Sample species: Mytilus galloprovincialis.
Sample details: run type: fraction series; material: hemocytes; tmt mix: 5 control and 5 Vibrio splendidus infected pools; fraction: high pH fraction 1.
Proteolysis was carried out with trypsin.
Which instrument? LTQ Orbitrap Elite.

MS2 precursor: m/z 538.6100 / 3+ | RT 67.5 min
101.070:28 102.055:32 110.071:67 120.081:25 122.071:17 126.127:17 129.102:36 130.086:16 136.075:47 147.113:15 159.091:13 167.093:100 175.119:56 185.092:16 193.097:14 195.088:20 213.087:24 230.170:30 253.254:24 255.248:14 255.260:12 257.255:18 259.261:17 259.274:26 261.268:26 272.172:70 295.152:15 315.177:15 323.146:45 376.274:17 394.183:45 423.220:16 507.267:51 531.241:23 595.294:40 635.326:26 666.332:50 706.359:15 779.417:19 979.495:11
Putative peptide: (+57.02)-HQALQAELAGHEPR (confidence 75%) or H(+57.02)QALQAELAGHEPR (confidence 15%)
Source protein: Spectrin alpha (MGAL_10B045158, A0A8B6D810)
Protein positions: 835-848
Taxon: Mytilus galloprovincialis
Precursor neutral mass: 1612.808 Da
Ion assignments, assuming the first:
101.070 28 Q immonium
102.055 32 E immonium
110.071 67 H immonium
120.081 25 unknown
122.071 17 unknown
126.127 17 unknown
129.102 36 unknown
130.086 16 unknown
136.075 47 unknown
147.113 15 unknown
159.091 13 unknown
167.093 100 a1
175.119 56 y1
185.092 16 unknown
193.097 14 unknown
195.088 20 b1
213.087 24 unknown
230.170 30 unknown
253.254 24 unknown
255.248 14 unknown
255.260 12 unknown
257.255 18 unknown
259.261 17 unknown
259.274 26 unknown
261.268 26 unknown
272.172 70 y2
295.152 15 a2
315.177 15 unknown
323.146 45 b2
376.274 17 unknown
394.183 45 b3
423.220 16 unknown
507.267 51 b4
531.241 23 unknown
595.294 40 y5
635.326 26 b5
666.332 50 y6
706.359 15 b6
779.417 19 y7
979.495 11 y9